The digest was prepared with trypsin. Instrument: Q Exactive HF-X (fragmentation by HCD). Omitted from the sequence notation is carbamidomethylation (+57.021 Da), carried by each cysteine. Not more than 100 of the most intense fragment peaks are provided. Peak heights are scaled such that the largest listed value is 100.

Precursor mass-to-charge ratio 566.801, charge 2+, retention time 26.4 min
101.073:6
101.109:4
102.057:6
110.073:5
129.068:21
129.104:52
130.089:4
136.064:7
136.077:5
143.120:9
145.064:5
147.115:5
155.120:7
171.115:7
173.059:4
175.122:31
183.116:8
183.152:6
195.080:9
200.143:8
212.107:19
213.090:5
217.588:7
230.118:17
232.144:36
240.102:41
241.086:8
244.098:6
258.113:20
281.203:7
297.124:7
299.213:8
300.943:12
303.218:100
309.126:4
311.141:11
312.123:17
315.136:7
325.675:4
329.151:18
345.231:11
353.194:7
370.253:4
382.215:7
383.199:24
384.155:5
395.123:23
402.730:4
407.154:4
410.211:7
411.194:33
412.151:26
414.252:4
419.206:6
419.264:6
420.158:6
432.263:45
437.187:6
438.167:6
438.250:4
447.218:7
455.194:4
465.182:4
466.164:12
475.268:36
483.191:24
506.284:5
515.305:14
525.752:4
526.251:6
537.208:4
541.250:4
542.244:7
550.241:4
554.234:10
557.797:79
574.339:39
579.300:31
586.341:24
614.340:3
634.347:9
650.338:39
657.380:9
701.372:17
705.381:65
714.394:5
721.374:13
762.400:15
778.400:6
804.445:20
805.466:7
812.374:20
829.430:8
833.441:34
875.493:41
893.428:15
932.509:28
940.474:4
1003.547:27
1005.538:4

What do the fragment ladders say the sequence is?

For the precursor at m/z 566.801 in charge state 2+, the neutral mass is 1131.587 Da.

y series read C-terminus first; origin at water plus a proton (19.018):
y1 175.122: +156.104 = R
y2 303.218: +128.096 = K
y4 475.268: +172.050 = tentatively D + G, order unknown
y5 574.339: +99.071 = V
y6 705.381: +131.042 = M
y7 804.445: +99.064 = V
y8 875.493: +71.048 = A
Step from the last y ion to MH+: 257.10 = tentatively A + W, or C(+57.02) + P, or E + Q, order unknown

The b series is read from the N-terminus and starts from a proton (1.007):
b2 258.113: +257.106 = tentatively A + W, or E + Q, order unknown
b3 329.151: +71.038 = A

From these steps alone: <gap 257.106>AVMV<gap 172.050>KR.

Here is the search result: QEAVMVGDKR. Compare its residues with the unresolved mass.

257.106: QE, 257.101 by calculation
172.050: GD, 172.048 by calculation
The whole peptide comes to 1131.571 Da, against 1131.587 measured.

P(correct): 99%
Labelled peaks: 101.07 is a1; 101.11 is immonium K; 102.06 is immonium E; 143.12 is int AV-CO; 145.06 is int GD-CO; 171.12 is int AV; 173.06 is int GD; 175.12 is y1; 230.12 is a2; 240.10 is b2-H2O; 241.09 is b2-NH3; 258.11 is b2; 303.22 is y2; 311.14 is b3-H2O; 312.12 is b3-NH3; 329.15 is b3; 353.19 is y6²⁺; 402.73 is y7²⁺; 410.21 is b4-H2O; 411.19 is b4-NH3; 438.25 is y8²⁺; 475.27 is y4; 541.25 is b5-H2O; 557.80 is prec-H2O²⁺; 574.34 is y5; 705.38 is y6; 804.45 is y7; 812.37 is b8-H2O; 875.49 is y8; 940.47 is b9-H2O